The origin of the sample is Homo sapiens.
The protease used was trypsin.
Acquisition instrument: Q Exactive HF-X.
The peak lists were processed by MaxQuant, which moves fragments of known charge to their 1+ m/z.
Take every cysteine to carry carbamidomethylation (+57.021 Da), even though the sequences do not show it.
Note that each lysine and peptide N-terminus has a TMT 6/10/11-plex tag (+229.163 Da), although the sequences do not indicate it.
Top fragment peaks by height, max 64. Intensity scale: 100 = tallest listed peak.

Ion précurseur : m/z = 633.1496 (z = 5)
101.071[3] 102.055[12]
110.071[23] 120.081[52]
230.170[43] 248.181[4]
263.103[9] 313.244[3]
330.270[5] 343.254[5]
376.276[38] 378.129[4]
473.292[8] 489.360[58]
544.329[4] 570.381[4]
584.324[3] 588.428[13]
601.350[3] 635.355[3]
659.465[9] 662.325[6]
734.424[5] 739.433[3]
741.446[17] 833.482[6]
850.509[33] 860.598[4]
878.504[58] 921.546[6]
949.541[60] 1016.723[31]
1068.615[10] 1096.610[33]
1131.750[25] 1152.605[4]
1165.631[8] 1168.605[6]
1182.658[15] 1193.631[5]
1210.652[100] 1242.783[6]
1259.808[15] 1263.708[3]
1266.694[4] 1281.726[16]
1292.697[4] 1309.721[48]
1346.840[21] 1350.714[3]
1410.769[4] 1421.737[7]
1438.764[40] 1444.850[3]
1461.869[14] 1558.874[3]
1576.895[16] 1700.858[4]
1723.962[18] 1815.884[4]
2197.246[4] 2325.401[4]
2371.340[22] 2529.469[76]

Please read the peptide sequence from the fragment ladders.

Charge 5+ and m/z 633.1496 put the neutral mass of the precursor at 3160.712 Da.

The y series goes from the C-terminus, and its starting value is water plus a proton (19.018):
y1 376.276: +357.258 = K(+229.16)
y2 489.360: +113.084 = L/I
y3 588.428: +99.068 = V
y4 659.465: +71.037 = A
y5 1016.723: +357.258 = K(+229.16)
y6 1131.750: +115.027 = D
y7 1259.808: +128.058 = Q
y8 1346.840: +87.032 = S
y9 1461.869: +115.029 = D
y10 1576.895: +115.026 = D
y11 1723.962: +147.067 = F
MH+ - last y ion: 1437.76 = unidentified residues

From a start of one proton (1.007), the b ions read from the N-terminal end:
b1 343.254: +342.247 = L/I with the terminal +229.16
b3 570.381: +227.127 = a gap that may be A + R, or L/I + N, or Q + V (this step gives no order)
b5 741.446: +171.065 = a gap that may be G + N (this step gives no order)
b6 878.504: +137.058 = H
b7 949.541: +71.037 = A
b8 1096.610: +147.069 = F
b9 1210.652: +114.042 = N
b10 1309.721: +99.069 = V
b11 1438.764: +129.043 = E
b13 1700.858: +262.094 = a gap that may be D + F, or M + M (this step gives no order)
b14 1815.884: +115.026 = D

Partial sequence: L{227.127}{171.065}HAFNVEFDDSQDKAVLK. Read L as L or I.

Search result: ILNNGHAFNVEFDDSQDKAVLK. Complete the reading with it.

227.127: LN, 227.127 by calculation
171.065: NG, 171.064 by calculation
Total: 3160.713 Da calculated, 3160.712 Da from the precursor.

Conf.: 0.99
Labelled peaks: 101.07 [immonium Q] | 102.06 [immonium E] | 110.07 [immonium H] | 120.08 [immonium F] | 230.17 [cleaved tag] | 263.10 [int FD] | 343.25 [b1] | 376.28 [y1] | 378.13 [int FDD] | 473.29 [int DK] | 489.36 [y2] | 544.33 [int DKA] | 570.38 [b3] | 588.43 [y3] | 601.35 [int QDK] | 659.47 [y4] | 741.45 [b5] | 850.51 [a6] | 878.50 [b6] | 921.55 [a7] | 949.54 [b7] | 1016.72 [y5] | 1068.62 [a8] | 1096.61 [b8] | 1131.75 [y6] | 1182.66 [a9] | 1193.63 [b9-17] | 1210.65 [b9] | 1242.78 [y7-17] | 1259.81 [y7] | 1281.73 [a10] | 1292.70 [b10-17] | 1309.72 [b10] | 1346.84 [y8] | 1410.77 [a11] | 1421.74 [b11-17] | 1438.76 [b11] | 1444.85 [y9-17] | 1461.87 [y9] | 1558.87 [y10-18] | 1576.90 [y10] | 1700.86 [b13] | 1723.96 [y11] | 1815.88 [b14]